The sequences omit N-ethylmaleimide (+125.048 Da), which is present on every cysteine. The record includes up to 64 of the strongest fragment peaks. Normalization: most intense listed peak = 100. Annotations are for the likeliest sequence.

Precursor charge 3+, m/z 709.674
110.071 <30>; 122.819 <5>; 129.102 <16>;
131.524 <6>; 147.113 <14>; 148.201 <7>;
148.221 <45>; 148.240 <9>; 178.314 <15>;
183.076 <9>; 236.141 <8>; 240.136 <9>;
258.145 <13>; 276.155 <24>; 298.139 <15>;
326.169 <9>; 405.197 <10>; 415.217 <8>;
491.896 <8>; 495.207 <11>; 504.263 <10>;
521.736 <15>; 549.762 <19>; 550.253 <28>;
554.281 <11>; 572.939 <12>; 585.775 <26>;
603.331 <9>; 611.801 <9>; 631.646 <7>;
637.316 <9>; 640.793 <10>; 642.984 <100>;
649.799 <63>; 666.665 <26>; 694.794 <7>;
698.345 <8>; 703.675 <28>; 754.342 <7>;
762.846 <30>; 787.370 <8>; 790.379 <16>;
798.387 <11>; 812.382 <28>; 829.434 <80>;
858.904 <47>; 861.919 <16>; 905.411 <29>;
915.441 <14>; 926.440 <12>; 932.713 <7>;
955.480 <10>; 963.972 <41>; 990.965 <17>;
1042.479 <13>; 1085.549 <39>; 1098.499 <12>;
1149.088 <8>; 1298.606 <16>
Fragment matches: 147.113 y1 +K | 276.155 y2 +E | 405.197 y3 +E | 504.263 y4 +V | 603.331 y5 +V | 829.434 y7 +PE | 415.217 y7²⁺ | 1085.549 y10 +GAQ | 611.801 y11²⁺ +H | 790.379 y14²⁺ +NNE | 858.904 y15²⁺ +H | 915.441 y16²⁺ +L | 963.972 y17²⁺ +P | 642.984 y17³⁺ | 666.665 y18³⁺ +A | 298.139 b3 +[Acetyl]-SAP | 905.411 b8 | 1042.479 b9 +H | 521.736 b9²⁺ | 550.253 b10²⁺ +G | 585.775 b11²⁺ +A | 1298.606 b12 +Q | 649.799 b12²⁺ | 762.846 b14²⁺ +PE | 812.382 b15²⁺ +V | 861.919 b16²⁺ +V | 926.440 b17²⁺ +E | 990.965 b18²⁺ +E | 129.102 y1-H2O | 258.145 y2-H2O | 183.076 b2-H2O | 640.793 b12-H2O²⁺ | 754.342 b14-NH3²⁺ | 703.675 parent-H2O³⁺ | 326.169 PEV internal | 554.281 PEVVE internal | 110.071 immonium H
Candidates, best first: {"[Acetyl]-SAPLHNNEHGAQPEVVEEK": "near certain"}
Modifications: acetylation on the N-terminus
Calculated monoisotopic mass: 2126.0029 Da
Share of listed intensity explained: 79%
Bonds covered: 15 of 18
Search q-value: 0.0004
Neutral mass: 2126.000 Da
Order taken from the database: N6-E8, P13-E14

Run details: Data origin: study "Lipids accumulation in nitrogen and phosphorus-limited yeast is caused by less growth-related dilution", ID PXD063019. Species listed for the study: Yarrowia lipolytica and Rhodotorula toruloides. Experimental condition: strain: IFO0880; material: cells; method: label-free data-dependent acquisition, Orbitrap Fusion Lumos. The proteins had been digested by trypsin. Precursors were fragmented using HCD.